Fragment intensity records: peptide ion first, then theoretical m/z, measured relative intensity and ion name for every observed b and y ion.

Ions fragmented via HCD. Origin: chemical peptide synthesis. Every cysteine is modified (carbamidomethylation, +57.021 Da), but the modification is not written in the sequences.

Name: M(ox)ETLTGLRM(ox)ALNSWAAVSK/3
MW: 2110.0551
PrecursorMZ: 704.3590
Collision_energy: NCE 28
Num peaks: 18
147.113 250 y(1)
234.145 215 y(2)
277.085 383 b(2)
378.133 189 b(3)
475.287 77 y(5)
625.318 106 b(11)(2+)
661.367 92 y(6)
675.353 162 y(12)(2+)
682.339 165 b(12)(2+)
748.399 133 y(7)
760.406 568 y(14)(2+)
810.930 821 y(15)(2+)
854.413 74 b(15)(2+)
862.442 185 y(8)
867.472 616 y(16)(2+)
917.996 999 y(17)(2+)
975.526 119 y(9)
982.517 229 y(18)(2+)

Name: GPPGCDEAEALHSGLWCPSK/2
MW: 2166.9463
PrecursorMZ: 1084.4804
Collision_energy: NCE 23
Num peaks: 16
331.198 420 y(3)
469.186 65 b(5)
491.228 296 y(4)
584.213 122 b(6)
677.308 68 y(5)
847.413 82 y(7)
913.336 120 b(9)
919.385 68 b(17)(2+)
934.445 260 y(8)
984.373 99 b(10)
1007.443 999 y(18)(2+)
1071.504 406 y(9)
1097.457 265 b(11)
1184.588 108 y(10)
1234.516 320 b(12)
1255.625 234 y(11)

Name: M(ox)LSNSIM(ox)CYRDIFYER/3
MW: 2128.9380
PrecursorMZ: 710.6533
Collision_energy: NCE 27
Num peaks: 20
175.119 46 y(1)
261.127 275 b(2)
348.159 59 b(3)
462.202 10 b(4)
467.225 9 y(3)
499.756 20 y(7)(2+)
549.234 16 b(5)
581.288 16 y(8)(2+)
614.293 40 y(4)
661.303 85 y(9)(2+)
662.318 50 b(6)
727.377 43 y(5)
734.821 184 y(10)(2+)
791.363 111 y(11)(2+)
832.367 7 b(13)(2+)
834.879 179 y(12)(2+)
842.404 13 y(6)
891.901 318 y(13)(2+)
935.417 999 y(14)(2+)
991.959 109 y(15)(2+)

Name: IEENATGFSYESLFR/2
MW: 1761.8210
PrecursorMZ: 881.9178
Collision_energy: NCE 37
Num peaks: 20
175.119 396 y(1)
243.134 724 b(2)
322.187 165 y(2)
372.177 127 b(3)
435.271 101 y(3)
486.219 49 b(4)
522.303 555 y(4)
557.257 89 b(5)
651.346 204 y(5)
658.304 11 b(6)
814.409 275 y(6)
862.394 7 b(8)
901.441 666 y(7)
1048.510 321 y(8)
1105.531 999 y(9)
1206.579 844 y(10)
1277.616 268 y(11)
1391.659 186 y(12)
1520.702 145 y(13)
1649.744 32 y(14)

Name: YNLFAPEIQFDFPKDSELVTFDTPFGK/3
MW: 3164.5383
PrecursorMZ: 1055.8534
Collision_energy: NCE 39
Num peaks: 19
147.113 21 y(1)
204.134 204 y(2)
278.114 999 b(2)
351.203 119 y(3)
391.198 183 b(3)
448.255 442 y(4)
549.303 128 y(5)
609.303 14 b(5)
664.330 34 y(6)
728.354 5 y(13)(2+)
811.398 30 y(7)
912.446 73 y(8)
913.443 45 b(15)(2+)
914.462 15 y(16)(2+)
1011.515 25 y(9)
1124.599 13 y(10)
1340.673 10 y(12)
1455.700 11 y(13)
1680.848 24 y(15)

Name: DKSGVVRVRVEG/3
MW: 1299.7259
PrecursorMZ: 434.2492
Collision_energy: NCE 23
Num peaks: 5
244.129 57 b(2)
331.161 10 b(3)
485.793 110 y(9)(2+)
529.309 999 y(10)(2+)
593.357 18 y(11)(2+)

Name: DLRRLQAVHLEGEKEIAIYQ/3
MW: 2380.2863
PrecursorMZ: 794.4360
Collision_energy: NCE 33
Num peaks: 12
147.076 999 y(1)
229.118 162 b(2)
310.140 291 y(2)
427.254 45 b(7)(2+)
545.317 72 b(9)(2+)
666.381 127 b(11)(2+)
759.413 146 b(13)(2+)
823.460 180 b(14)(2+)
887.982 211 b(15)(2+)
944.524 133 b(16)(2+)
980.042 241 b(17)(2+)
1036.584 174 b(18)(2+)

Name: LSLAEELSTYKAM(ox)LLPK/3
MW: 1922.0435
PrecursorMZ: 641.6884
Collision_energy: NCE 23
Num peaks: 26
147.113 23 y(1)
201.123 365 b(2)
244.166 96 y(2)
314.207 54 b(3)
357.250 29 y(3)
385.245 76 b(4)
490.286 6 y(8)(2+)
514.287 21 b(5)
540.810 26 y(9)(2+)
584.326 74 y(10)(2+)
618.330 5 b(11)(2+)
640.868 80 y(11)(2+)
643.330 16 b(6)
688.406 17 y(6)
705.389 167 y(12)(2+)
727.366 7 b(13)(2+)
756.414 14 b(7)
769.910 526 y(13)(2+)
783.908 8 b(14)(2+)
805.429 951 y(14)(2+)
816.501 6 y(7)
861.971 999 y(15)(2+)
888.976 6 b(16)(2+)
905.487 628 y(16)(2+)
979.565 8 y(8)
1167.644 14 y(10)

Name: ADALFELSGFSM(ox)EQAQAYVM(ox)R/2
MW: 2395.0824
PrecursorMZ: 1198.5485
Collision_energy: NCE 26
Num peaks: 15
258.108 258 b(3)
322.154 230 y(2)
371.193 229 b(4)
421.223 494 y(3)
518.261 185 b(5)
584.286 704 y(4)
647.304 716 b(6)
655.323 510 y(5)
760.388 251 b(7)
783.382 242 y(6)
854.419 171 y(7)
1111.520 222 y(9)
1345.588 641 y(11)
1549.677 949 y(13)
1636.709 999 y(14)

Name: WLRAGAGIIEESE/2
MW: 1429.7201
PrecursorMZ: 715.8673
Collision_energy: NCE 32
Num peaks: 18
148.060 714 y(1)
235.092 785 y(2)
364.135 73 y(3)
413.240 96 b(8)(2+)
456.272 67 b(3)
469.782 67 b(9)(2+)
493.178 45 y(4)
534.303 76 b(10)(2+)
584.330 28 b(5)
598.825 51 b(11)(2+)
655.367 58 b(6)
712.389 241 b(7)
825.473 999 b(8)
938.557 618 b(9)
975.463 45 y(10)
1067.600 524 b(10)
1131.564 89 y(11)
1196.642 312 b(11)

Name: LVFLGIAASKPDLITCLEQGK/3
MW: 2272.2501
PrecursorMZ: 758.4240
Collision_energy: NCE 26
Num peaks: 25
147.113 72 y(1)
204.134 38 y(2)
213.160 420 b(2)
332.193 41 y(3)
360.228 452 b(3)
418.203 53 y(7)(2+)
461.235 37 y(4)
473.312 113 b(4)
530.334 121 b(5)
574.320 43 y(5)
637.326 105 y(11)(2+)
643.418 62 b(6)
701.374 84 y(12)(2+)
734.350 73 y(6)
744.890 182 y(13)(2+)
780.409 241 y(14)(2+)
785.492 27 b(8)
815.927 558 y(15)(2+)
835.398 194 y(7)
872.469 214 y(16)(2+)
900.980 999 y(17)(2+)
948.482 59 y(8)
957.522 260 y(18)(2+)
1031.056 453 y(19)(2+)
1273.646 147 y(11)